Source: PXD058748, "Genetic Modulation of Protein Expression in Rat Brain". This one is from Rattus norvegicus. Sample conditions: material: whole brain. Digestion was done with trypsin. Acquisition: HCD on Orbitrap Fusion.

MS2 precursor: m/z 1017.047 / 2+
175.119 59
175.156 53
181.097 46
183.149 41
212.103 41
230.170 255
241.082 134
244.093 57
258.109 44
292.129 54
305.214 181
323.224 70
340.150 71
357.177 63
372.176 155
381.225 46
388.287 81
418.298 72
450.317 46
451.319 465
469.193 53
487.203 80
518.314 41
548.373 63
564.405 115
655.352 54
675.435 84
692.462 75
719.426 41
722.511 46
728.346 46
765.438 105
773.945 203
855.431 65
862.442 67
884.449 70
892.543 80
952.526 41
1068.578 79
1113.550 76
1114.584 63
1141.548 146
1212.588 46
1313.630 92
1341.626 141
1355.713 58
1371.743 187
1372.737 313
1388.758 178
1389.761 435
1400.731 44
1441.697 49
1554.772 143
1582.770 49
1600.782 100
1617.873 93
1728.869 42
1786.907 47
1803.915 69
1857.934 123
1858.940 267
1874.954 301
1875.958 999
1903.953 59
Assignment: [Acetyl]-SELDQLRQEAEQLK[TMTpro]
Reliability: 99%
Modifications: acetylation on the N-terminus and a TMTpro tag on K14 | Molecular formula: C80[13C]7H146N22[15N]2O31 | Theoretical neutral mass: 2032.0761 Da | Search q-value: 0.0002 | Protein match: Guanine nucleotide-binding protein G(I)/G(S)/G(T) subunit beta-1 (Gnb1, P54311) | Location: 2-15 | Order not shown by the fragments: E2-L3, Q5-L6, Q8-E9
Assignments:
b2-H2O: 241.082
tag ion: 305.214
internal-LDQ: 357.177
b3: 372.176
y1: 451.319
b4-H2O: 469.193
b4: 487.203
y2: 564.405
y3-NH3: 675.435
y3: 692.462
b6: 728.346
y10-NH3++: 765.438
y10++: 773.945
b7: 884.449
y5: 892.543
y13++: 952.526
a9: 1113.550
b9: 1141.548
b10: 1212.588
a11: 1313.630
b11: 1341.626
a13: 1554.772
b13: 1582.770